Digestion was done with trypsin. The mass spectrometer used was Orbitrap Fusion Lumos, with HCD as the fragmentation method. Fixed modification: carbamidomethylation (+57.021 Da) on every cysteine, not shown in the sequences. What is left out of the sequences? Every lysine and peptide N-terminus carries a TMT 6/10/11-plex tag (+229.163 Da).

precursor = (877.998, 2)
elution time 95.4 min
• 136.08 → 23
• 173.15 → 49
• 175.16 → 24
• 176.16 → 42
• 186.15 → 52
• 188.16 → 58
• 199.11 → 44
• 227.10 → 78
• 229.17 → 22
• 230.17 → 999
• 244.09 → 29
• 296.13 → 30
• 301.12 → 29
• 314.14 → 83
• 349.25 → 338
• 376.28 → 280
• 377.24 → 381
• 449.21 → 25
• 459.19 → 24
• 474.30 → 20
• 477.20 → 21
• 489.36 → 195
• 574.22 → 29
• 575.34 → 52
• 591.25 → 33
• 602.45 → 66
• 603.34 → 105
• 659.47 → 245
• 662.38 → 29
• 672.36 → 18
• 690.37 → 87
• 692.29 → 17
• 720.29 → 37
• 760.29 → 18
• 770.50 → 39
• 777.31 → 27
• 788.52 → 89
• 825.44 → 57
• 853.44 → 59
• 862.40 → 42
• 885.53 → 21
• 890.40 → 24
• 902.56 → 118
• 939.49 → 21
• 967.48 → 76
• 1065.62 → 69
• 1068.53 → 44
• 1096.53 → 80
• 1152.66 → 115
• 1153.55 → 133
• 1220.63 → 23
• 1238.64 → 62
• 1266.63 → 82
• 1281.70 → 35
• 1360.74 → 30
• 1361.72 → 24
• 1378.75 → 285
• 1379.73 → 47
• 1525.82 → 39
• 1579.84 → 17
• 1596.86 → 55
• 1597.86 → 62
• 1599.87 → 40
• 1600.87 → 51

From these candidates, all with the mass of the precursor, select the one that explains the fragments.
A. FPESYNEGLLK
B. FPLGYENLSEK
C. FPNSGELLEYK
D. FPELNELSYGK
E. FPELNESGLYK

Answer: A, FPESYNEGLLK.

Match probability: 0.99
Fragment ions: 230.17 -> intact tag; 377.24 -> b(1)+; 349.25 -> a(1)+; 1378.75 -> y(10)+; 376.28 -> y(1)+; 659.47 -> y(4)+; 489.36 -> y(2)+; 1153.55 -> b(8)+; 902.56 -> y(6)+; 1152.66 -> y(8)+; 603.34 -> b(3)+; 788.52 -> y(5)+; 690.37 -> b(4)+; 314.14 -> int(PES); 1266.63 -> b(9)+; 1096.53 -> b(7)+; 227.10 -> int(PE); 967.48 -> b(6)+; 1065.62 -> y(7)+; 602.45 -> y(3)+; 1238.64 -> a(9)+; 853.44 -> b(5)+; 825.44 -> a(5)+; 575.34 -> a(3)+; 1379.73 -> b(10)+; 1068.53 -> a(7)+; 199.11 -> int(PE-CO); 770.50 -> y(5)-H2O+; 720.29 -> int(PESYNE); 1281.70 -> y(9)+; 591.25 -> int(PESYN); 296.13 -> int(PES-H2O); 1360.74 -> y(10)-H2O+; 301.12 -> int(NEG); 244.09 -> int(NE); 662.38 -> a(4)+; 1361.72 -> y(10)-NH3+; 136.08 -> Imm-Y; 477.20 -> int(PESY); 885.53 -> y(6)-NH3+; 939.49 -> a(6)+; 474.30 -> b(2)+; 672.36 -> b(4)-H2O+